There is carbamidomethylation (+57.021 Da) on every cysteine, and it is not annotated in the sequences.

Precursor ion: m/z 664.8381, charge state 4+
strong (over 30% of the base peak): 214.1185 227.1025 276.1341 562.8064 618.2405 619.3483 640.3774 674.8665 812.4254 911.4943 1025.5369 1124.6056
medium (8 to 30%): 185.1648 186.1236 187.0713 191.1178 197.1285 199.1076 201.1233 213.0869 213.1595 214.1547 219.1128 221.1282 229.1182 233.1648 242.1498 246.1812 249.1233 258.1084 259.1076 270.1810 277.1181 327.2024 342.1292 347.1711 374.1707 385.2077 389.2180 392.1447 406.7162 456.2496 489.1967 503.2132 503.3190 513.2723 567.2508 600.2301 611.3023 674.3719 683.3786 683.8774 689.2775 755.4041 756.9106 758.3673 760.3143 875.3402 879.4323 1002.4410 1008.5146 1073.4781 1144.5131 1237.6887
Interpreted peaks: int(VI-CO) (185.1648), int(VN-CO) (186.1236), int(DA) (187.0713), int(AF-CO) (191.1178), int(PE-CO) (199.1076), int(ID-CO) (201.1233), int(DP) (213.0869), int(VI) (213.1595), int(VN) (214.1185), int(QL-CO) (214.1547), int(AF) (219.1128), int(PE) (227.1025), int(ID) (229.1182), int(QL) (242.1498), y2 (246.1812), int(EF-CO) (249.1233), int(DAA) (258.1084), int(EF-H2O) (259.1076), b3 (270.1810), int(FQ) (276.1341), int(EF) (277.1181), int(LVN) (327.2024), int(DPE) (342.1292), int(AFQ) (347.1711), int(PEF) (374.1707), b4 (385.2077), int(FQL) (389.2180), int(FED) (392.1447), y8++ (406.7162), y9++ (456.2496), int(DPEF) (489.1967), int(PEFE) (503.2132), y5 (503.3190), y10++ (513.2723), y11++ (562.8064), b6 (611.3023), int(PEFED) (618.2405), y12++ (619.3483), y6 (640.3774), y13-H2O++ (674.3719), y13-NH3++ (674.8665), y13++ (683.3786), y13++ M+1 (683.8774), int(PEFEDA) (689.2775), y7 (755.4041), y14++ (756.9106), b7 (758.3673), y8 (812.4254), y9 (911.4943), b9 (1002.4410), y10-NH3 (1008.5146), y10 (1025.5369), b10 (1073.4781), y11 (1124.6056), b11 (1144.5131), y12 (1237.6887)
Match: GVIDPEFEDAAFQLVNVGDHSGLVK, firm
Formula: C119H182N30O39
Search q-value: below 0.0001
Protein: Periplasmic chaperone PpiD (VSAL_I0823, B6EHK8)
Residues: 324-348
Measured neutral mass: 2655.323 Da

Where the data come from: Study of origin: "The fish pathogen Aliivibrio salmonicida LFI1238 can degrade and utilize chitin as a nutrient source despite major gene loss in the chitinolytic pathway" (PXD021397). Sample organism: Aliivibrio salmonicida LFI1238. Protease for the digest: trypsin. Acquisition details: instrument Q Exactive, fragmentation HCD.